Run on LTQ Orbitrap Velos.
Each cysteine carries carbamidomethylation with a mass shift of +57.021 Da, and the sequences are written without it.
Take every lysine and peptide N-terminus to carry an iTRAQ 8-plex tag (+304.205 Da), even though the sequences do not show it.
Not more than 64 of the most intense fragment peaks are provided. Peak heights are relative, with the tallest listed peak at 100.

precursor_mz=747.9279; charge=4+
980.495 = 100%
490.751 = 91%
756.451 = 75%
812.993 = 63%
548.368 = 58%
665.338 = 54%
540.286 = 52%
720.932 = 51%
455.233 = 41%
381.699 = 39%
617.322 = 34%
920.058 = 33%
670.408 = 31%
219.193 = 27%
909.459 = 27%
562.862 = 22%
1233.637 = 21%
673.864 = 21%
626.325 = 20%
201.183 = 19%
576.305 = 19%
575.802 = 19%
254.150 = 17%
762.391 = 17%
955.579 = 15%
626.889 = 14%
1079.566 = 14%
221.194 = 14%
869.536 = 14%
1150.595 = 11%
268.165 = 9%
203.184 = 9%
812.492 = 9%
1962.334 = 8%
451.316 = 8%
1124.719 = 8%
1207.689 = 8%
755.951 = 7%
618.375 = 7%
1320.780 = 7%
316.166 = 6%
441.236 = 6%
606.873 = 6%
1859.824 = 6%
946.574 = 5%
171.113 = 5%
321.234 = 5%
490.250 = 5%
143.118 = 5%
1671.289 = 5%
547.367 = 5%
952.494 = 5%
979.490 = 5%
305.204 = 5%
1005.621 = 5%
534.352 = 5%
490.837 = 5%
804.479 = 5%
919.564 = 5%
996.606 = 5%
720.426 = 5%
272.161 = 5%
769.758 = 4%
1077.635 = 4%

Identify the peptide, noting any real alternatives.
GTSDPFAVATLIATSQGSKPK [confident, 99%]

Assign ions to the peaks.
143.118 is internal-AV-CO, 171.113 is internal-AV, 254.150 is internal-VAT-H2O, 272.161 is internal-VAT, 316.166 is internal-PFA, 451.316 is y1, 490.837 is y3^2+, 534.352 is y4^2+, 548.368 is y2, 562.862 is y5^2+, 618.375 is y6-NH3^2+, 626.889 is y6^2+, 665.338 is b4, 670.408 is y7^2+, 720.932 is y8^2+, 756.451 is y9^2+, 762.391 is b5, 804.479 is y10-NH3^2+, 812.993 is y10^2+, 869.536 is y11^2+, 909.459 is b6, 920.058 is y12^2+, 946.574 is y13-H2O^2+, 952.494 is a7, 955.579 is y13^2+, 980.495 is b7, 1079.566 is b8, 1124.719 is y5, 1150.595 is b9, 1233.637 is b10-H2O

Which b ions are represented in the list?
b4, b5, b6, b7, b8 and b9.

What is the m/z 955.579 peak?
m/z 955.579 = y13^2+; the last 13 residues (ATLIATSQGSKPK), charge 2+.

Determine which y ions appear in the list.
y1, y2, y3, y4, y5, y6, y7, y8, y9, y10, y11, y12 and y13.

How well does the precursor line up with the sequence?
theoretical_mz=747.9338; error=-7.8 ppm.